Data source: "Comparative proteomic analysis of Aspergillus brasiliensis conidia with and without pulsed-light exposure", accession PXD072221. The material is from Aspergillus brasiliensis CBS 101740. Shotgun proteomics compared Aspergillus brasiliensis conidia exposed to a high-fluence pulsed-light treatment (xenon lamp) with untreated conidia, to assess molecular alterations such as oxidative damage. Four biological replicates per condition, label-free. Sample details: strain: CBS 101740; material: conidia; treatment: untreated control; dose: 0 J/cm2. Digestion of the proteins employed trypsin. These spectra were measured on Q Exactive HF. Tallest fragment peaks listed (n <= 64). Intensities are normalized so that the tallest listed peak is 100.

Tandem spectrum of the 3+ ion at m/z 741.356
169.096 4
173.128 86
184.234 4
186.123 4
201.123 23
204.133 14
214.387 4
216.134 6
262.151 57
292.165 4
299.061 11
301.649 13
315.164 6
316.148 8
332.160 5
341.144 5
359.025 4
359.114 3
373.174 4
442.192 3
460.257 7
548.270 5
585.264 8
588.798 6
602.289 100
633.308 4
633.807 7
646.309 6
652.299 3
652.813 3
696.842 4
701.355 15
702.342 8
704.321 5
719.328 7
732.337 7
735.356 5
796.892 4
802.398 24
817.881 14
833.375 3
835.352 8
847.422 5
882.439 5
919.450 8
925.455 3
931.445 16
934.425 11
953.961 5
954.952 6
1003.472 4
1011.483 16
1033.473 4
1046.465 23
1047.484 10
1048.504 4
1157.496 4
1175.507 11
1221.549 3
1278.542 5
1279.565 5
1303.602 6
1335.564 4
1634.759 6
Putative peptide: SLDGSKPAYKEDETVPQDSR - 0.99
Formula: C93H148N26O37
Bonds covered: 12 of 19
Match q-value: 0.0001
Organism: Aspergillus brasiliensis
Observed mass: 2221.046 Da
Order not shown by the fragments: S1-L2, S5-K6, P7-Y9, P16-D18, S19-R20
Matched peaks: [(262.151, "y2"), (602.289, "y5"), (301.649, "y5(2+)"), (701.355, "y6"), (802.398, "y7"), (931.445, "y8"), (1046.465, "y9"), (1175.507, "y10"), (1303.602, "y11"), (652.299, "y11(2+)"), (1634.759, "y14"), (817.881, "y14(2+)"), (925.455, "y16(2+)"), (953.961, "y17(2+)"), (1011.483, "y18(2+)"), (201.123, "b2"), (316.148, "b3"), (373.174, "b4"), (919.450, "b9"), (588.798, "b11(2+)"), (646.309, "b12(2+)"), (585.264, "y5-NH3"), (1157.496, "y10-H2O"), (442.192, "b5-H2O"), (173.128, "a2"), (735.356, "parent-H2O(3+)"), (169.096, "PA internal"), (216.134, "SK internal"), (292.165, "YK internal"), (332.160, "PAY internal"), (341.144, "PQD internal"), (460.257, "KPAY internal"), (704.321, "PAYKED internal")]